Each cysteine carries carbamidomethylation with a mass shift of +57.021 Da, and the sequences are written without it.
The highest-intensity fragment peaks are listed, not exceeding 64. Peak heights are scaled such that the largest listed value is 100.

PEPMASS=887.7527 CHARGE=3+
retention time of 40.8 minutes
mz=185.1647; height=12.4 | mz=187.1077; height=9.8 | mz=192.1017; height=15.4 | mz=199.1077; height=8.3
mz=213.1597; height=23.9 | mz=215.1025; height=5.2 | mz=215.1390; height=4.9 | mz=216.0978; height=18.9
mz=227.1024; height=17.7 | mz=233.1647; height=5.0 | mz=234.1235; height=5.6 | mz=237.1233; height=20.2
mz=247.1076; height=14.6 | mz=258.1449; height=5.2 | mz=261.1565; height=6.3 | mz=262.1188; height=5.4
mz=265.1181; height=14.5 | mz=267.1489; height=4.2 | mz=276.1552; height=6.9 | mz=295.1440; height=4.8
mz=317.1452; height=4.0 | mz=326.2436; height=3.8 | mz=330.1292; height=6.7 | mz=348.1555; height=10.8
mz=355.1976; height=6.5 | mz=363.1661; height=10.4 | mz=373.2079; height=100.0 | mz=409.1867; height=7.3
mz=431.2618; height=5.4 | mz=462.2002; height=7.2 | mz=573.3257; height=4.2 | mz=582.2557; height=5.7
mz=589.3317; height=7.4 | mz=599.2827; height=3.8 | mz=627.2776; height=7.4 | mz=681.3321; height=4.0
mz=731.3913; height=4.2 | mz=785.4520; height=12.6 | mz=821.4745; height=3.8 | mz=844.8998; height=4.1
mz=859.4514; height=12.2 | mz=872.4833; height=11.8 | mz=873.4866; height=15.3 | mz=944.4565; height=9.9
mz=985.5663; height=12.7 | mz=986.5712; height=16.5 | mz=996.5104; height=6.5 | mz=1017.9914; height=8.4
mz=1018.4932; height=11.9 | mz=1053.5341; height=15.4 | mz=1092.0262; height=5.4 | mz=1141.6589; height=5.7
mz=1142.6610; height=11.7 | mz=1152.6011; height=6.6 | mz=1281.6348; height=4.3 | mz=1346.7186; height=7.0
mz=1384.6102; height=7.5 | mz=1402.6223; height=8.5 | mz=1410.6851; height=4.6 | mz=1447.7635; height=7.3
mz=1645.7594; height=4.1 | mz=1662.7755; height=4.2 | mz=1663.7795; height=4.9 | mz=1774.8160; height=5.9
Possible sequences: unknown
Observed mass: 2660.236 Da

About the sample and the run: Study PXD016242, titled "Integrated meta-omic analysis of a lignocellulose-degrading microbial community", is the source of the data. Cells separated from substrate by centrifugation, bead-beating lysis, SDS-PAGE with each lane cut into 16 slices, in-gel trypsin digestion, C18 desalting; nanoLC-MS/MS on Q Exactive, 90 min gradient, data-dependent top-10, label-free quantification. Experimental condition: organism: SEM1b microbial consortium (Ruminiclostridium thermocellum, Coprothermobacter proteolyticus, Methanothermobacter thermautotrophicus and others); material: cells from culture; medium: spruce cellulose medium; time: 23 h. The digestion used trypsin. MS2 spectra: HCD, acquired on Q Exactive.